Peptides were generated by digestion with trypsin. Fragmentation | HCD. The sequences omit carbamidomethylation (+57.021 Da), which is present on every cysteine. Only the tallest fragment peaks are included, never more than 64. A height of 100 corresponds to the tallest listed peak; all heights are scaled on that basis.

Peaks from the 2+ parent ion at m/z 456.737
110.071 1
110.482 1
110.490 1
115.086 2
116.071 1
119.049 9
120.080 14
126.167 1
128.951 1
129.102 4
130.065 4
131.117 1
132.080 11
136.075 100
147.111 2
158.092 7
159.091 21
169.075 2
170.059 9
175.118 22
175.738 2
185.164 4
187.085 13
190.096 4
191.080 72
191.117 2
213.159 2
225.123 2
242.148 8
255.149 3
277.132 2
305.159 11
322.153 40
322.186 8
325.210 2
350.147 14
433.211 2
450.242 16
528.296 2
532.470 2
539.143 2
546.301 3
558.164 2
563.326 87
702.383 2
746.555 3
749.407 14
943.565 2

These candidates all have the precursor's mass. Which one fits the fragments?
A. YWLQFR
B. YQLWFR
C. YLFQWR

Answer: A

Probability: 0.99
Fragment annotation: 120.080 = immonium F; 136.075 = immonium Y; 158.092 = y1-17; 159.091 = immonium W; 175.118 = y1; 242.148 = int(LQ); 305.159 = y2-17; 322.153 = a2; 322.186 = y2; 350.147 = b2; 450.242 = y3; 546.301 = y4-17; 563.326 = y4; 749.407 = y5